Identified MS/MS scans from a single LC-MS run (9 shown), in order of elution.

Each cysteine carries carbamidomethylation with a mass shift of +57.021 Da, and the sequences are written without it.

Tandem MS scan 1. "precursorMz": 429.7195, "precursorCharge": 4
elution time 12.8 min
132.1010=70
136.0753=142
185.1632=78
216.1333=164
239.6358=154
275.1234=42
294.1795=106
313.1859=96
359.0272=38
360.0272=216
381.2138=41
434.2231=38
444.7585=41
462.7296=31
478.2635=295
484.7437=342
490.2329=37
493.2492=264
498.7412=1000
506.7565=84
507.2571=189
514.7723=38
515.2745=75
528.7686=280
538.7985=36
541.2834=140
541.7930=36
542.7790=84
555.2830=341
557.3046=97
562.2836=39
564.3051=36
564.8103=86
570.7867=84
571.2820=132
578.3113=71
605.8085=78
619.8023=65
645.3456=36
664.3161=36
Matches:
#1 RQHRGMTELEPSKF 0.90
Precursor error: -4.9 ppm; Intensity explained: 41%; Termini: one end was not made by the enzyme
Peak identities:
498.7412  b8^2
555.2830  b9^2
478.2635  y4
239.6358  y4^2
294.1795  y2
313.1859  int(PSK)
619.8023  b10^2
381.2138  y3
434.2231  b7^2
490.2329  b8-NH3^2

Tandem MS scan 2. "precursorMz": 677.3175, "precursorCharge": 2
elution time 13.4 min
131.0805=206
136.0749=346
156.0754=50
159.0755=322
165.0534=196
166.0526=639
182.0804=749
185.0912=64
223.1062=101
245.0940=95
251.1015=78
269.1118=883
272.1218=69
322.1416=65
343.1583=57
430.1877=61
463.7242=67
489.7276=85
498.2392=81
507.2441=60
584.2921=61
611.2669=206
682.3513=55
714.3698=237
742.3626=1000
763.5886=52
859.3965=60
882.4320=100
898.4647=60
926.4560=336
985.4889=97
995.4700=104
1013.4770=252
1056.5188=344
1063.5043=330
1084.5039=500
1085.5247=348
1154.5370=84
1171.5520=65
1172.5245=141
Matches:
#1 SAMPRAQPSSASY via the M+1 peak 0.99
Intensity explained: 77%
Peak identities:
742.3626  b7
269.1118  y2
182.0804  y1
1084.5039  b11
136.0749  imm Y
1056.5188  a11
926.4560  b9
1063.5043  y10
159.0755  b2
1013.4770  b10
714.3698  a7
131.0805  a2
611.2669  y6
995.4700  b10-H2O
985.4889  a10
1154.5370  b12-NH3
498.2392  b10-H2O^2
251.1015  y2-H2O
272.1218  int(PSS)
463.7242  b9^2
322.1416  y3-H2O
1171.5520  b12
185.0912  int(PS)
430.1877  int(PSSAS)
507.2441  b10^2
343.1583  int(PSSA)

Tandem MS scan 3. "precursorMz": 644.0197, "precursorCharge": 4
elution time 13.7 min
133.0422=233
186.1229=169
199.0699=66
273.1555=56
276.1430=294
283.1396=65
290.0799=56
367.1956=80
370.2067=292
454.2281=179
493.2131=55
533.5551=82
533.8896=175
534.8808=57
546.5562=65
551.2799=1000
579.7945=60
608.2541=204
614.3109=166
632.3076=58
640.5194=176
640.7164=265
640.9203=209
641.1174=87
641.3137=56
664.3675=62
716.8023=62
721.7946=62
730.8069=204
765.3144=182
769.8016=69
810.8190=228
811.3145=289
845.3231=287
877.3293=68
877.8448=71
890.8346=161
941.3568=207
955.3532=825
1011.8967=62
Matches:
#1 CPDARSRCPDGSTCCELPSGKY 0.90
Precursor error: -2.6 ppm; Intensity explained: 64%; Termini: one end was not made by the enzyme
Peak identities:
551.2799  y5
955.3532  b16^2
276.1430  y5^2
370.2067  int(PSGK)
811.3145  b14^2 M+1
133.0422  a1
810.8190  b14^2
730.8069  b13^2
608.2541  b10^2
454.2281  y4
186.1229  int(GK)
890.8346  b15^2
367.1956  y3
664.3675  y6
1011.8967  b17^2
721.7946  b13-H2O^2
290.0799  int(CE)
273.1555  int(SGK)
493.2131  b8-H2O^2

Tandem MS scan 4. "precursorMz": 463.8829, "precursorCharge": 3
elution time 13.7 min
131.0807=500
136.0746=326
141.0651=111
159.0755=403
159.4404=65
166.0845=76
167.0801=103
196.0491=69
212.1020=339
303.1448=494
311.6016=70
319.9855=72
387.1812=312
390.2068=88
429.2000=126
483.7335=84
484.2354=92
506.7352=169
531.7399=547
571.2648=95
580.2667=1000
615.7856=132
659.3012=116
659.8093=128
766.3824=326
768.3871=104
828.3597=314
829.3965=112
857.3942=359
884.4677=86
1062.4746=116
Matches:
#1 ASAPTDRNLCHF via the M+1 peak 0.99
Intensity explained: 61%
Peak identities:
580.2667  y9^2
531.7399  y8^2
131.0807  a2
303.1448  y2
159.0755  b2
212.1020  b3-H2O
387.1812  y9^3
615.7856  y10^2
659.3012  y11^2
1062.4746  y8
141.0651  b2-H2O
571.2648  y9-H2O^2
166.0845  y1

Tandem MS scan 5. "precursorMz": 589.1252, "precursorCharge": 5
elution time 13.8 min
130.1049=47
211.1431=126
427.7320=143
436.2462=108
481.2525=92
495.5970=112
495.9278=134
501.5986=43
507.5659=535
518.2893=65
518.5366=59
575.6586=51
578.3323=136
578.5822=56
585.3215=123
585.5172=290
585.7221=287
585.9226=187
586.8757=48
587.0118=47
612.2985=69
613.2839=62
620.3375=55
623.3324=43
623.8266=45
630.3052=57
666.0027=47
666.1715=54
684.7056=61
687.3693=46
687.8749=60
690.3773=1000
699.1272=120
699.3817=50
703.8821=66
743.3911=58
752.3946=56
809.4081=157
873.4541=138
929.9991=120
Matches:
#1 KEEKDIKPIIKDEKGRVGSGSGRNLW via the M+2 peak 0.90
Intensity explained: 63%
Peak identities:
690.3773  y19^3
585.5172  parent-NH3^5 M+1
585.7221  parent-NH3^5 M+2
585.9226  parent-NH3^5 M+3
809.4081  y15^2
427.7320  b7-NH3^2
873.4541  y16^2
211.1431  int(PI)
585.3215  parent-NH3^5
929.9991  y17^2
436.2462  b7^2
612.2985  b5-H2O
613.2839  b5-NH3
687.8749  y13^2 M+1
743.3911  b6
630.3052  b5
620.3375  y17^3
687.3693  y13^2
623.3324  y12^2
501.5986  y14^3

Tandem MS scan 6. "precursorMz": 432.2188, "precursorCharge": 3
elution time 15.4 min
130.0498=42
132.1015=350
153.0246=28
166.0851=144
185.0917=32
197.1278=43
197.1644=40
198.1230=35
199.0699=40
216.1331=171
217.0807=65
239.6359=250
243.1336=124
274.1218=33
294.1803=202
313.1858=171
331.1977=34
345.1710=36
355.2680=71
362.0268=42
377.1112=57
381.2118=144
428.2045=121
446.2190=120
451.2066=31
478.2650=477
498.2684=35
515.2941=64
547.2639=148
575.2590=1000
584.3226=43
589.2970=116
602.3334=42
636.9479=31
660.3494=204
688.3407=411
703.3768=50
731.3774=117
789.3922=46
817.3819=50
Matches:
#1 RGMTELEPSKF 0.99
Precursor error: -3.2 ppm; Intensity explained: 76%; Termini: one end was not made by the enzyme
Peak identities:
575.2590  b5
478.2650  y4
688.3407  b6
239.6359  y4^2
660.3494  a6
294.1803  y2
216.1331  int(SK)
313.1858  int(PSK)
547.2639  a5
166.0851  y1
381.2118  y3
243.1336  int(EL)
428.2045  b4-H2O
446.2190  b4
589.2970  y5-H2O
817.3819  b7
789.3922  a7
345.1710  b3
198.1230  int(SK-H2O)
185.0917  int(PS)

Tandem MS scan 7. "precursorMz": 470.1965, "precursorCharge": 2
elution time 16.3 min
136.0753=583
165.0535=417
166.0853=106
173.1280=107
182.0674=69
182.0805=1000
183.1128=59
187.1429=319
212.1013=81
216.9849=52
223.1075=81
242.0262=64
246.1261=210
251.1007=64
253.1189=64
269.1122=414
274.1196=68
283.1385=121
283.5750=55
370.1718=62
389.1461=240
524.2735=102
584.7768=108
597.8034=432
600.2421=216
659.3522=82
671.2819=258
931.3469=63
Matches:
#1 CLDPGGASY 0.99
Precursor error: -2.1 ppm; Intensity explained: 60%; Termini: one end was not made by the enzyme
Peak identities:
182.0805  y1
136.0753  imm Y
269.1122  y2
671.2819  b7
389.1461  b3
600.2421  b6
246.1261  a2
283.1385  int(PGGA)
212.1013  int(PGG)
274.1196  b2
251.1007  y2-H2O
370.1718  int(PGGAS)

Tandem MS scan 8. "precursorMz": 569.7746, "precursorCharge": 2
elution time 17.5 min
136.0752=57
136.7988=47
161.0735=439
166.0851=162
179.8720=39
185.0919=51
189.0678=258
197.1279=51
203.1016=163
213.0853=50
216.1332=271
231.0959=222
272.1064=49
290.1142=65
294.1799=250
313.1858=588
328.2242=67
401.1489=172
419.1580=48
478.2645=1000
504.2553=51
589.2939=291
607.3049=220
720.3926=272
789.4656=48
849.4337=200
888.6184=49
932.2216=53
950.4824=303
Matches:
#1 GMTELEPSKF 0.99
Precursor error: -2.6 ppm; Intensity explained: 92%; Termini: one end was not made by the enzyme
Peak identities:
478.2645  y4
313.1858  int(PSK)
161.0735  a2
950.4824  y8
589.2939  y5-H2O
720.3926  y6
216.1332  int(SK)
189.0678  b2
294.1799  y2
231.0959  int(TE)
607.3049  y5
849.4337  y7
401.1489  b4-H2O
203.1016  int(TE-CO)
166.0851  y1
290.1142  b3
185.0919  int(PS)
213.0853  int(TE-H2O)
272.1064  b3-H2O
419.1580  b4

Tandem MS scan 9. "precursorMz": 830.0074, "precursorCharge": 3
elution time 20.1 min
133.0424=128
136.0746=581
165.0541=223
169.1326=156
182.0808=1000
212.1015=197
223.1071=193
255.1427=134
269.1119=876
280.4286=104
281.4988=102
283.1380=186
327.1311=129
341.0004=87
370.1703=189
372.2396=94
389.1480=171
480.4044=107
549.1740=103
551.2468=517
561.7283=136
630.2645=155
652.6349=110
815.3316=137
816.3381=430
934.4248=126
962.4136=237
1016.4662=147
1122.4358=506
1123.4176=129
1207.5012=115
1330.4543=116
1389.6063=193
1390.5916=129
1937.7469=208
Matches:
#1 TRCPDGQFCPVACCLDPGGASY 0.90
Precursor error: -2.9 ppm; Intensity explained: 69%; Termini: one end was not made by the enzyme
Peak identities:
182.0808  y1
269.1119  y2
136.0746  imm Y
551.2468  y6
1122.4358  b9
962.4136  b8
1937.7469  b16
212.1015  int(PGG)
1389.6063  b12
370.1703  int(PGGAS)
283.1380  int(PGGA)
389.1480  int(CLD)
630.2645  b5
815.3316  b7
561.7283  b9^2
327.1311  int(DPGG)
133.0424  imm C(cam)
549.1740  int(CCLD)

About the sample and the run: The proteins were cleaved with chymotrypsin. MS/MS on Q Exactive, fragmentation by HCD.